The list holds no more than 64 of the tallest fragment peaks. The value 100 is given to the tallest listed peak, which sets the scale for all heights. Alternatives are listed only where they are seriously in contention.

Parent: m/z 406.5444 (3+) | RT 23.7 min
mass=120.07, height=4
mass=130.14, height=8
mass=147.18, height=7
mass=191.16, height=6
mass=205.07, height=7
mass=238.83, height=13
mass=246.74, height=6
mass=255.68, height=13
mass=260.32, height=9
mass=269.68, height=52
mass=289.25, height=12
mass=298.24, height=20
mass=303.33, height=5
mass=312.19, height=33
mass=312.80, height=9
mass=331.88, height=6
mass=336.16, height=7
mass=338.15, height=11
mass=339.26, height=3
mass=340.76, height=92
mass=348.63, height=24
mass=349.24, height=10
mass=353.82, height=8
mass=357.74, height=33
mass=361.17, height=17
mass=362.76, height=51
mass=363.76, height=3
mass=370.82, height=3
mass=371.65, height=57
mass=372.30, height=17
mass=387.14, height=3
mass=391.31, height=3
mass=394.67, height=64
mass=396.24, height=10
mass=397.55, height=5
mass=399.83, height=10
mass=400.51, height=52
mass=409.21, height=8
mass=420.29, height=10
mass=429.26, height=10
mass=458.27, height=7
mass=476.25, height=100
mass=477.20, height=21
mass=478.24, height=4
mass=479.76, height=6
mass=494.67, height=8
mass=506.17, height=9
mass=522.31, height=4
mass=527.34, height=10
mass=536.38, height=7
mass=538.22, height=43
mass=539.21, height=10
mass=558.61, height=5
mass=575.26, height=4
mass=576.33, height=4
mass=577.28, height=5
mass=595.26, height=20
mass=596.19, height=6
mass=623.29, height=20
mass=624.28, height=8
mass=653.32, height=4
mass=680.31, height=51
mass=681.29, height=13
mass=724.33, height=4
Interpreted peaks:
- y1, 147.18
- y3, 361.17
- y4, 476.25
- y4²⁺, 238.83
- y5, 623.29
- y5²⁺, 312.19
- y6, 680.31
- y6²⁺, 340.76
- b3, 338.15
- b4, 409.21
- b4²⁺, 205.07
- b5, 538.22
- b5²⁺, 269.68
- b6, 595.26
- b6²⁺, 298.24
- b7²⁺, 371.65
- b8²⁺, 429.26
- b9²⁺, 479.76
- b10²⁺, 536.38
- y4-H2O, 458.27
- y7-H2O²⁺, 396.24
- b6-H2O, 577.28
- b6-H2O²⁺, 289.25
- b7-H2O, 724.33
- b7-H2O²⁺, 362.76
- b8-H2O²⁺, 420.29
- b10-H2O²⁺, 527.34
- parent-H2O³⁺, 400.51
- Imm-F, 120.07
- y4 13C, 477.20
- b5 13C, 539.21
- b6 13C, 596.19
- y5 13C, 624.28
- y6 13C, 681.29
Call: THVAEGFDTIK, almost certain
Modified residues: none | Elemental formula: C54H84N14O18 | Theoretical neutral mass: 1216.6088 Da | Matched intensity: 73% | Backbone bonds with an ion: 8 of 10 | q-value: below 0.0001 | Observed mass: 1216.611 Da

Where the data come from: This one is from Eubacterium limosum. Recorded for this sample: strain: ATCC 8486; genome: CP019962.1; material: cells; treatment: gamma-butyrobetaine as growth substrate; dose: 50 mM; medium: defined anaerobic low salt medium. Proteins were subjected to digestion with trypsin. What were the spectra measured on? Orbitrap Fusion. Fragment masses are of low resolution, good to about 0.5 m/z.